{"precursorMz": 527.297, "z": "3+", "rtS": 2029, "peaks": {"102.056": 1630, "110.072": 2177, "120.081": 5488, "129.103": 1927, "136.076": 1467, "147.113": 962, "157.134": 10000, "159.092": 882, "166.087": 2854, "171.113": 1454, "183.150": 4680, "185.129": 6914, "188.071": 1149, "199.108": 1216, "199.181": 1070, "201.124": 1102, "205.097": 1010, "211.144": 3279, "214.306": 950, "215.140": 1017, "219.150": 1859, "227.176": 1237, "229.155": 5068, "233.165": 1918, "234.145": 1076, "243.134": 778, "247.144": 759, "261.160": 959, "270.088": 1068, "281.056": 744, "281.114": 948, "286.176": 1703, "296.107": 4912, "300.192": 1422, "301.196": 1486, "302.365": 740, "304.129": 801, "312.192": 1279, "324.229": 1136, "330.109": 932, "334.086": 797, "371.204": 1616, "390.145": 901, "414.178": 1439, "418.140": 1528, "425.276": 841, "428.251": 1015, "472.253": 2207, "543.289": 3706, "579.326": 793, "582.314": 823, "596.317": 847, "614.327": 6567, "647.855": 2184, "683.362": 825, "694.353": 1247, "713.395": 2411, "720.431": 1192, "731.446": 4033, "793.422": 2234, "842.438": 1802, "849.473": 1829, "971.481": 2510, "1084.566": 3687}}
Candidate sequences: {"ALTPILEEVAATHSK": 0.99}
PTMs: none | Elemental formula: C70H118N18O23 | Intensity explained: 59% | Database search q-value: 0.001 | Precursor neutral mass: 1578.869 Da
Fragment assignments:
* 102.056 = immonium E
* 110.072 = immonium H
* 129.103 = y1-H2O
* 147.113 = y1
* 157.134 = a2
* 171.113 = int. VA
* 183.150 = int. PI-CO
* 185.129 = b2
* 199.108 = int. TP
* 199.181 = int. IL-CO
* 211.144 = int. PI
* 215.140 = int. LT
* 227.176 = int. IL
* 234.145 = y2
* 243.134 = int. LE
* 286.176 = b3
* 312.192 = int. LTP
* 324.229 = int. PIL
* 371.204 = y3
* 425.276 = int. LTPI
* 472.253 = y4
* 543.289 = y5
* 582.314 = int. PILEE
* 596.317 = y6-H2O
* 614.327 = y6
* 647.855 = y12²⁺
* 713.395 = y7
* 720.431 = b7-H2O
* 842.438 = y8
* 849.473 = b8-H2O
* 971.481 = y9
* 1084.566 = y10

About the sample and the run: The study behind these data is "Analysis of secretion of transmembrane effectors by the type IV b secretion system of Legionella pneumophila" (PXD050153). The biological source of the sample is Legionella pneumophila. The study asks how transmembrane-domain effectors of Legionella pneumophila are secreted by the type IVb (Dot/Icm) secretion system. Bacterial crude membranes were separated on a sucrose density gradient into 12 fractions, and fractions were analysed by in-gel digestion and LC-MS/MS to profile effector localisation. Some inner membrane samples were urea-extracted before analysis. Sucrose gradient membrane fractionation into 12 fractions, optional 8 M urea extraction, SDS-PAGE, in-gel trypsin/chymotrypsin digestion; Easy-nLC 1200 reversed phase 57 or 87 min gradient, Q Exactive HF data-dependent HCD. Protein digestion was performed with trypsin. Precursor fragmentation: HCD.